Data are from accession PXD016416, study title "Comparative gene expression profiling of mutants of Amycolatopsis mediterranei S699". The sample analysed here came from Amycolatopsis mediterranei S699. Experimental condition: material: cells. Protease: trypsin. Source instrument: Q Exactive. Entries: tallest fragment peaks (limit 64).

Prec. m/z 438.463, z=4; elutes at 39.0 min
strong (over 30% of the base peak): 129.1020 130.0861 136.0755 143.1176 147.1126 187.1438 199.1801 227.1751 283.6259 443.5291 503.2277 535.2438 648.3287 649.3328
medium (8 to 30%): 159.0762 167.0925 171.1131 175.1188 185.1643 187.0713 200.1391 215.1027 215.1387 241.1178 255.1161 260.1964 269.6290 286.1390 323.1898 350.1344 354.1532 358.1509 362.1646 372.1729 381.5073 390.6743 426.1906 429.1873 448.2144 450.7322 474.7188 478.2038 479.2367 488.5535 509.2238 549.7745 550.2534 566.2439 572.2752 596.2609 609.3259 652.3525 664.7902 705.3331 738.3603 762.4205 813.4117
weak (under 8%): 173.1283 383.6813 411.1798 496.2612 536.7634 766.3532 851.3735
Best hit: [Carbamidomethyl]-HYAHVDAPGHADYIK
Reliability: 40%
Lower-ranked matches: H[Carbamidomethyl]YAHVDAPGHADYIK 25%; HYAHVD[Carbamidomethyl]APGHADYIK 5%; anything else 30%
Too few site-determining ions to place the modification firmly.
Identified fragments (best match): 129.1020 [y_1-H2O], 130.0861 [y_1-NH3], 136.0755 [imm(Y)], 147.1126 [y_1], 167.0925 [a_1], 260.1964 [y_2], 283.6259 [b_4^2], 286.1390 [VDA internal], 350.1344 [ADY internal], 358.1509 [b_2], 381.5073 [b_10^3], 390.6743 [b_6^2], 411.1798 [b_3-H2O], 426.1906 [b_7^2], 429.1873 [b_3], 443.5291 [b_12^3], 450.7322 [y_8^2], 474.7188 [b_8^2], 478.2038 [PGHAD internal], 503.2277 [b_9^2], 535.2438 [y_10-NH3^2], 566.2439 [b_4], 609.3259 [y_5], 664.7902 [b_12^2], 851.3735 [b_7]